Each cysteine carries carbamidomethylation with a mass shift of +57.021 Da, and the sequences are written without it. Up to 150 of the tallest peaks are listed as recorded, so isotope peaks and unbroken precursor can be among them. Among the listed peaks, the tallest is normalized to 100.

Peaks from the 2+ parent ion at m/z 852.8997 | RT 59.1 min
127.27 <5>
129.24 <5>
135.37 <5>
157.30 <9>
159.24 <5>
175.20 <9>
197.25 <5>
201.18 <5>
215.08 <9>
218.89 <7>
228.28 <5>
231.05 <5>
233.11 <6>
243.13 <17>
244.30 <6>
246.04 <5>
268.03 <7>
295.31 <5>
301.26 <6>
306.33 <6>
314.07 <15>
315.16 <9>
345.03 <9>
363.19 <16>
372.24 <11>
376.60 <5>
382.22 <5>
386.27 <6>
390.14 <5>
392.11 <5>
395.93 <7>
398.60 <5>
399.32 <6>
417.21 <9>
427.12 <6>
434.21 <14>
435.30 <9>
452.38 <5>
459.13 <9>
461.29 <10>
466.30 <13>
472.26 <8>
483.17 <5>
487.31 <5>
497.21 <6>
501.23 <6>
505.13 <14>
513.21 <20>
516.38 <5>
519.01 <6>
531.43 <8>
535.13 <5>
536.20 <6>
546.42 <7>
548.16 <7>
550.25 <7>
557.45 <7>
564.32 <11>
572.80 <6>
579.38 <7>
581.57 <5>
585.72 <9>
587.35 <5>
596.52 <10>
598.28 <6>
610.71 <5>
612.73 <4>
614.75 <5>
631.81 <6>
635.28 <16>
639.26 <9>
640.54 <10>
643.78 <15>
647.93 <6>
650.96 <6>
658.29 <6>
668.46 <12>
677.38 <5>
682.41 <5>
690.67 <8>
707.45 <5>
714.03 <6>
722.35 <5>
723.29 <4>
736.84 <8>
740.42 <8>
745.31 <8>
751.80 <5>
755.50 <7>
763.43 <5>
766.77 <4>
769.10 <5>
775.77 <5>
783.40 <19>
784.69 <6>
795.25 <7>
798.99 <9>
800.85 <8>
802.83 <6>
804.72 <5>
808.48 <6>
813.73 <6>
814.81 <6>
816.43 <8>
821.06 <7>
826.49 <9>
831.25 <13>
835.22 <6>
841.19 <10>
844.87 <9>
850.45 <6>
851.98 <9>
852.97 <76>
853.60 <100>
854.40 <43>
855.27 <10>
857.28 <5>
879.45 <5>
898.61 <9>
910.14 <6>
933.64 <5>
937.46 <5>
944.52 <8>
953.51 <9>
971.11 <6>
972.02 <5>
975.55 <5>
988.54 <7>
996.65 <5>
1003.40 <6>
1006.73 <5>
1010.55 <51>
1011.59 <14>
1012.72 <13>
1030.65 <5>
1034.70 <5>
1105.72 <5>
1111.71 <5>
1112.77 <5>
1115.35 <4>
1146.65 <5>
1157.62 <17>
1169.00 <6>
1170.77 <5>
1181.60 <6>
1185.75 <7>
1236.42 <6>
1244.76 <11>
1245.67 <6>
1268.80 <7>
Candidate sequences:
#1 LEAM[Oxidation]SFGVADYAASTR - near certain, 99%
Modifications: oxidation on M4
Elemental formula: C73H113N19O26S
Calculated monoisotopic mass: 1703.7825 Da
Mass error: +1.4 ppm
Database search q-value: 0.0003
From protein: CoA ester lyase (mclA, P71503)
Protein's organism: Methylorubrum extorquens
Measured neutral mass: 1703.785 Da
Residues the ladder does not order: L1-E2, A3-M4, V8-A9, D10-A12, S14-T15
Ions assigned:
175.20 → y1
215.08 → a2
243.13 → b2
363.19 → y3
417.21 → y4-NH3
434.21 → y4
461.29 → b4
487.31 → y5-H2O
548.16 → b5
677.38 → b6-H2O
783.40 → y7
953.51 → y9
1010.55 → y10
1011.59 → y10 M+1
1157.62 → y11

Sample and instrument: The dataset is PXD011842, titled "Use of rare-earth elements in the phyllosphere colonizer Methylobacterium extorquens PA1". Taxon: Methylorubrum extorquens PA1. Sample conditions: strain: PA1; material: bacterial cells. Protein cleavage by trypsin. MS/MS on Orbitrap Fusion, fragmentation by HCD. The fragment scans are low resolution (about ±0.5 m/z).